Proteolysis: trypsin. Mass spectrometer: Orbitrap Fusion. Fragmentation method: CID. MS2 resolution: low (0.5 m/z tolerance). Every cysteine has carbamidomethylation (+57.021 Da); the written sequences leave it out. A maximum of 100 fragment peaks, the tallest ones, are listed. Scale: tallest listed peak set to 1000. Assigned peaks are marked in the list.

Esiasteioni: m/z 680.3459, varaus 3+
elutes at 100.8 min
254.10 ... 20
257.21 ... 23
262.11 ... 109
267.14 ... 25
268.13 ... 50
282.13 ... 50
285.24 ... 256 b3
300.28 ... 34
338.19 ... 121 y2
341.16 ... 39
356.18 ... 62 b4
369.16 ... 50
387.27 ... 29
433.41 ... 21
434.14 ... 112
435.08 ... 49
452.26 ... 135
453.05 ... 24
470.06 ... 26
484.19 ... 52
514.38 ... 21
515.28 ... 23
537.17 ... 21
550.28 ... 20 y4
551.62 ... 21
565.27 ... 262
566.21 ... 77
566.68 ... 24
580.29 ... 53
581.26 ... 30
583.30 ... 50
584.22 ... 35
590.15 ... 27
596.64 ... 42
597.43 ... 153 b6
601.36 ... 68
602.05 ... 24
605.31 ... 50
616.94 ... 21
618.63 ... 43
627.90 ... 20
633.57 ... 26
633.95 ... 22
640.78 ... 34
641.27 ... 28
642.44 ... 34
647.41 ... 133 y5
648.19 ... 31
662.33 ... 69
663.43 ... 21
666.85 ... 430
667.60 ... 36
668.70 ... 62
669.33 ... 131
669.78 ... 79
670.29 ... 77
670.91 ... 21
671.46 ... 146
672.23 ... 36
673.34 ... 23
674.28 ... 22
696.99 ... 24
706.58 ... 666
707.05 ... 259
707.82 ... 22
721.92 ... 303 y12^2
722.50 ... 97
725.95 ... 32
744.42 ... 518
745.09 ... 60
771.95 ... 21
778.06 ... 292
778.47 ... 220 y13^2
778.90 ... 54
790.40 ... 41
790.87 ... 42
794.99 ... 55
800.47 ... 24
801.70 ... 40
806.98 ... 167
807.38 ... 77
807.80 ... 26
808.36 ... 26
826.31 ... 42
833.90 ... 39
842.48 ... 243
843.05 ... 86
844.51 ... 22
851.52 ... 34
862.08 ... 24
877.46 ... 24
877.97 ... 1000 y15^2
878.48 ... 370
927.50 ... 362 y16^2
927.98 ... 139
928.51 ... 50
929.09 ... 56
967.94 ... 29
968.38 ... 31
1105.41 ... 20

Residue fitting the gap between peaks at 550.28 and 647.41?
Difference 97.13, in line with proline (P) (residue mass 97.05).

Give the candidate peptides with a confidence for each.
NAVAQLPDFSHVLPPDYR
Match probability: 99%